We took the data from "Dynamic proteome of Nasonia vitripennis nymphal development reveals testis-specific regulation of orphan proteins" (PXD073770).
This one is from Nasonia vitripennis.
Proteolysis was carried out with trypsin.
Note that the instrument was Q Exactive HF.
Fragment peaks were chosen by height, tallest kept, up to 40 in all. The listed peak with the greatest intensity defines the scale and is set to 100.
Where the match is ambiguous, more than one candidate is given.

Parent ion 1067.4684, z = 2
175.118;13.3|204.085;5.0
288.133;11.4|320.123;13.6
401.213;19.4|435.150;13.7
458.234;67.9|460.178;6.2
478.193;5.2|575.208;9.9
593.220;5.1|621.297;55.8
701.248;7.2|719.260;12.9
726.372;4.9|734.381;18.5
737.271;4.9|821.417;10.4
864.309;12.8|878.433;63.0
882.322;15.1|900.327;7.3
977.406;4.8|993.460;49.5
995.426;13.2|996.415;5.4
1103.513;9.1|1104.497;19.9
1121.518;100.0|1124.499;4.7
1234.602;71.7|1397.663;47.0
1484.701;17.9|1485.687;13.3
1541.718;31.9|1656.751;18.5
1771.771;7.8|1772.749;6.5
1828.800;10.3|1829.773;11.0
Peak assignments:
175.12	y_1
401.21	y_3
458.23	y_4
621.30	y_5
734.38	y_6
821.42	y_7
878.43	y_8
993.46	y_9
1121.52	y_10
1234.60	y_11
1397.66	y_12
1484.70	y_13
1541.72	y_14
1656.75	y_15
1771.77	y_16
1828.80	y_17
478.19	b_5
593.22	b_6
737.27	b_8
900.33	b_9
1103.51	y_10-H2O
1104.50	y_10-NH3
288.13	b_3-H2O
460.18	b_5-H2O
575.21	b_6-H2O
719.26	b_8-H2O
882.32	b_9-H2O
320.12	int. FGD
435.15	int. FGDD
Top hit: GTFGDDGSYIQDGSIYGPER - very high
Modified residues: none | Elemental formula: C92H132N24O35 | Precursor error: -3.0 ppm | Residues whose order the peaks leave open: G1-F3, P18-E19